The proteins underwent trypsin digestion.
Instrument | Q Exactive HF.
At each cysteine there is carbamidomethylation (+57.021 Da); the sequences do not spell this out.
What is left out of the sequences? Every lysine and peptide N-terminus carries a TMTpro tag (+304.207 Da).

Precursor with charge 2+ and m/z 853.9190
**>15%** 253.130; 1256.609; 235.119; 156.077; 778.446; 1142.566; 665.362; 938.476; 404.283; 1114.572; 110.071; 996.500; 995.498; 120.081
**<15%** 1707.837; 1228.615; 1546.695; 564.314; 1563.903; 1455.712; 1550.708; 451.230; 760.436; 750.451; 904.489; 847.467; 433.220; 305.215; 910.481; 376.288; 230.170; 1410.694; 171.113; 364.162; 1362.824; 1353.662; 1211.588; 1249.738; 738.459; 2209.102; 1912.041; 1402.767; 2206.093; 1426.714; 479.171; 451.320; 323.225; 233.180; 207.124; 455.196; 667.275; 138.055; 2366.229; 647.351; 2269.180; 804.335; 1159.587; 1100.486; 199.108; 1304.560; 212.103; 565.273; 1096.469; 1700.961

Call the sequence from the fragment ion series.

The precursor ion at m/z 853.9190 carries charge 2+, so its neutral mass is 1705.823 Da.

y ions in order from the C-terminus, measured from water plus a proton (19.018):
y1 156.077: +137.059 = H
y2 253.130: +97.053 = P
y4 451.230: +198.100 = a gap that could be P + T
y5 565.273: +114.043 = N
Whole peptide (MH+) minus the last y ion: 1141.56 = residues not identified by this step

Take a proton (1.007) as the start and read the b series from the N-terminus:
b1 404.283: +403.276 = V with the terminal +304.21
b2 564.314: +160.031 = C(+57.02)
b3 665.362: +101.048 = T
b4 778.446: +113.084 = L/I
b5 938.476: +160.030 = C(+57.02)
b6 995.498: +57.022 = G
b7 1142.566: +147.068 = F
b8 1256.609: +114.043 = N
b9 1353.662: +97.053 = P
From the end of the b ladder to the whole peptide (MH+, less water): 335.16 = residues not identified by this step

b 1353.662 plus y 253.130 differs from the neutral mass plus two protons by 101.05 = T

So the match is VCTLCGFNPTPH, and its mass works out to 1705.824 Da. The masses do not tell L from I, so that choice is not read from the ladders.

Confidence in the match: very strong, 99%
Annotation: imm(H) 110.071 | imm(F) 120.081 | y1 156.077 | internal PT-28 171.113 | internal PT 199.108 | internal NP 212.103 | y2-18 235.119 | y2 253.130 | whole tag 305.215 | a1 376.288 | b1 404.283 | y4-18 433.220 | y4 451.230 | internal CGFN 479.171 | b2 564.314 | y5 565.273 | b3-18 647.351 | b3 665.362 | a4 750.451 | b4-18 760.436 | b4 778.446 | a5 910.481 | b5 938.476 | b6 995.498 | b6 M+1 996.500 | a7 1114.572 | b7 1142.566 | a8 1228.615 | b8 1256.609 | b9 1353.662